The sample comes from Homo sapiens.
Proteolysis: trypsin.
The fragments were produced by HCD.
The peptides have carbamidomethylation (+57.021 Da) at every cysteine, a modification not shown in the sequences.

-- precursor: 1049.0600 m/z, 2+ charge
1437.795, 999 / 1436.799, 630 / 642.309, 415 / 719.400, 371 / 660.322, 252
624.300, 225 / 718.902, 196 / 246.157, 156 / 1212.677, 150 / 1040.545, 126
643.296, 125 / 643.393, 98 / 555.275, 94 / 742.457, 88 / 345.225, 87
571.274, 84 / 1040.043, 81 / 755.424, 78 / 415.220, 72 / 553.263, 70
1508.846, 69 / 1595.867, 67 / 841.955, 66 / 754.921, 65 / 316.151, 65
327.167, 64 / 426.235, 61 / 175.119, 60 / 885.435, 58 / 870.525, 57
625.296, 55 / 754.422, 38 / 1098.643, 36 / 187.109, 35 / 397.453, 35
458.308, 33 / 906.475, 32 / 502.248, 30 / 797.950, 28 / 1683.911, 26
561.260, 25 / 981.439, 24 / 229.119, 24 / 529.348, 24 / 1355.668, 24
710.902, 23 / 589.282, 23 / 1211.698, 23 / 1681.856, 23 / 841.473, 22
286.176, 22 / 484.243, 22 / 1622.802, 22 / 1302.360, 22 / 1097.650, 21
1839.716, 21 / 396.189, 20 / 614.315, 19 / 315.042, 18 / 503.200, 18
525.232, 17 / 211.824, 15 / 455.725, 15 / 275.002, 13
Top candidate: SVVESSAPGAN(deam)NLQVNALVAR
Conf.: 65%
Next best: SVVESSAPGANN(deam)LQVNALVAR [25%]
The site of the modification is ambiguous.
From protein: DNA-binding protein RFX5 (RFX5, P48382); Position in protein: 308-328; Taxon: Homo sapiens; Measured neutral mass: 2096.105 Da
Fragment matches (first sequence): y1 (175.12), b2 (187.11), int(VE) (229.12), y2 (246.16), b3 (286.18), int(VES) (316.15), y3 (345.23), b4 (415.22), y4 (458.31), b5-H2O (484.24), b5 (502.25), y5 (529.35), b6-H2O (571.27), b6 (589.28), b7-H2O (642.31), y6 (643.39), b7 (660.32), y14++ (719.40), y7 (742.46), y15++ (754.92), y15++ isotope (755.42), y17++ (841.96), y8 (870.53), b10 (885.44), y18++ (906.48), prec-H2O++ (1040.04), prec-NH3++ (1040.55), y10 (1097.65), y11 (1212.68), b14 (1355.67), y14 (1437.80), y15 (1508.85), y16 (1595.87)